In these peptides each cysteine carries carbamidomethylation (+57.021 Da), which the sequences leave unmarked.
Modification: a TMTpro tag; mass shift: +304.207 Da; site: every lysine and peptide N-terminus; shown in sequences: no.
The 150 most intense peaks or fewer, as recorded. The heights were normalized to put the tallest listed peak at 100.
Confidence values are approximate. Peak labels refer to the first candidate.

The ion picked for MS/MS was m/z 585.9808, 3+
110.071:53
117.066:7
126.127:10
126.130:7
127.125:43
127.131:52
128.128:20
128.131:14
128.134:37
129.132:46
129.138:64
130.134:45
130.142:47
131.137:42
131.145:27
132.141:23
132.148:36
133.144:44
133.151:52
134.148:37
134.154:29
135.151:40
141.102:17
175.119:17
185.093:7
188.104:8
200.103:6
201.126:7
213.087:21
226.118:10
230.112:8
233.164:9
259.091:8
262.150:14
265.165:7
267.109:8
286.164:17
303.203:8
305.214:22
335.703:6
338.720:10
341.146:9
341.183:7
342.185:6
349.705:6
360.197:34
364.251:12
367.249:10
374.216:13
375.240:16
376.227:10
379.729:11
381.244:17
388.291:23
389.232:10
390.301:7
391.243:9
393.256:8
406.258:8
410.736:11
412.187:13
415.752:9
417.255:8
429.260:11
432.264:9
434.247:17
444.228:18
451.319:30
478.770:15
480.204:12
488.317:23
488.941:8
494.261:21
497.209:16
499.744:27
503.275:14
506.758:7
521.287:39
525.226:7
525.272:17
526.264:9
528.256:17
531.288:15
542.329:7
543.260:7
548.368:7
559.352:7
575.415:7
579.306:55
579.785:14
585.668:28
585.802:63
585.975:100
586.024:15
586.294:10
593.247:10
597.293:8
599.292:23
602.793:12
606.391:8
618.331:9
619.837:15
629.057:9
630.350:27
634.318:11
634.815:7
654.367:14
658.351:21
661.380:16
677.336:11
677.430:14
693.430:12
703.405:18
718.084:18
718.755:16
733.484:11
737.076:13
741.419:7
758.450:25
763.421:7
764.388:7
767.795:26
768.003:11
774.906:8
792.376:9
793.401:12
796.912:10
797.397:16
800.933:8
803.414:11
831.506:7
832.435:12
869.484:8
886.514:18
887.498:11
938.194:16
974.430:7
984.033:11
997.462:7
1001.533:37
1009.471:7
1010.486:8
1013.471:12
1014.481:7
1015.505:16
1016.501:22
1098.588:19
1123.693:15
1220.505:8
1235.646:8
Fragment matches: 175.12 -> y1; 262.15 -> y2; 488.32 -> y4; 559.35 -> y5; 758.45 -> y7; 379.73 -> y7(2+); 886.51 -> y8; 1001.53 -> y9; 1098.59 -> y10; 1235.65 -> y11; 618.33 -> y11(2+); 521.29 -> b2; 658.35 -> b3; 499.74 -> b6(2+); 599.29 -> b8(2+); 542.33 -> y5-17; 741.42 -> y7-17; 869.48 -> y8-17; 503.28 -> b2-18; 526.26 -> b7-18(2+); 364.25 -> a1; 630.35 -> a3; 341.15 -> internal PDQ; 110.07 -> imm. H; 305.21 -> cleaved tag; 126.13 -> reporter; 126.13 -> reporter; 127.13 -> reporter; 127.13 -> reporter; 128.13 -> reporter; 128.13 -> reporter; 128.13 -> reporter; 129.13 -> reporter; 129.14 -> reporter; 130.13 -> reporter; 130.14 -> reporter; 131.14 -> reporter; 131.15 -> reporter; 132.14 -> reporter; 132.15 -> reporter; 133.14 -> reporter; 133.15 -> reporter; 134.15 -> reporter; 134.15 -> reporter; 135.15 -> reporter
Proposed peptides:
* SEHPDQAQAILSR, probability 99%
Mods: only the fixed ones; Calculated monoisotopic mass: 1754.9236 Da; Precursor error: -1.7 ppm; Cleavages seen: 9 of 12; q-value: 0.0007; Neutral mass: 1754.921 Da; Specificity: one end was not made by the enzyme

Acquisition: Origin (species): Homo sapiens. Experimental condition: run type: fraction series; material: spinal cord tissue; extract: high-pH reversed-phase peptide fraction; fraction: 49. The proteins underwent trypsin digestion. Which instrument and fragmentation? Orbitrap Astral and HCD.